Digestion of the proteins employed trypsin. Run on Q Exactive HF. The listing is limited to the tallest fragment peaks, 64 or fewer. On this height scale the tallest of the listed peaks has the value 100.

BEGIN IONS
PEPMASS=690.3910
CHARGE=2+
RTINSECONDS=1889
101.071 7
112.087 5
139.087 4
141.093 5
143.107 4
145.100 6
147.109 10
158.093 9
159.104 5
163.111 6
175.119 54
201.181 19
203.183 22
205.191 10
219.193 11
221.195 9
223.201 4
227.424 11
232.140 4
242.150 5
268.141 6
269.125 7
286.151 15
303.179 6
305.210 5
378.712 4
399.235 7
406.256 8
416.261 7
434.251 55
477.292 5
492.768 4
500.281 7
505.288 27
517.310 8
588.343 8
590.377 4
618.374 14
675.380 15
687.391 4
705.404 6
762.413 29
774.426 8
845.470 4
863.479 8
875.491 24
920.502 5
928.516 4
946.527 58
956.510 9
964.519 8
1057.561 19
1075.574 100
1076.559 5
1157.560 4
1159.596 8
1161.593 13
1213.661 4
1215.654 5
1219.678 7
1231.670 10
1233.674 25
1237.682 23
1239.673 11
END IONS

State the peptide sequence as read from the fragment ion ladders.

In neutral form, the 2+ precursor at m/z 690.3910 has a mass of 1378.767 Da.

Series: y; read from: C-terminus; start: water plus a proton (19.018):
y1 175.119: +156.101 = R
y2 303.179: +128.060 = Q
y3 416.261: +113.082 = L/I
y4 517.310: +101.049 = T
y5 588.343: +71.033 = A
y6 675.380: +87.037 = S
y7 762.413: +87.033 = S
y8 875.491: +113.078 = L/I
y9 946.527: +71.036 = A
From the end of the y ladder to the whole peptide (MH+): 433.25 = E with the terminal +304.21

Reading from the N-terminal end, the b series starts at a proton (1.007):
b1 434.251: +433.244 = E with the terminal +304.21
b2 505.288: +71.037 = A
b3 618.374: +113.086 = L/I
b4 705.404: +87.030 = S
b6 863.479: +158.075 = a gap that could be A + S, or G + T
b7 964.519: +101.040 = T
From the last b ion to the whole peptide (MH+, less water): 397.25 = residues left unassigned

We match the spectrum to (+304.21)-EALSSATLQR, calculated mass 1378.772 Da. Telling L from I takes more than these masses.

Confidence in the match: high, 99%
Labelled peaks: 101.071 is immonium Q; 112.087 is immonium R-NH3; 158.093 is y1-NH3; 175.119 is y1; 242.150 is LQ internal; 286.151 is y2-NH3; 303.179 is y2; 305.210 is intact tag; 399.235 is y3-NH3; 406.256 is a1; 416.261 is y3; 434.251 is b1; 477.292 is a2; 500.281 is y4-NH3; 505.288 is b2; 517.310 is y4; 588.343 is y5; 590.377 is a3; 618.374 is b3; 675.380 is y6; 687.391 is b4-H2O; 705.404 is b4; 762.413 is y7; 774.426 is b5-H2O; 845.470 is b6-H2O; 863.479 is b6; 875.491 is y8; 928.516 is y9-H2O; 946.527 is y9; 964.519 is b7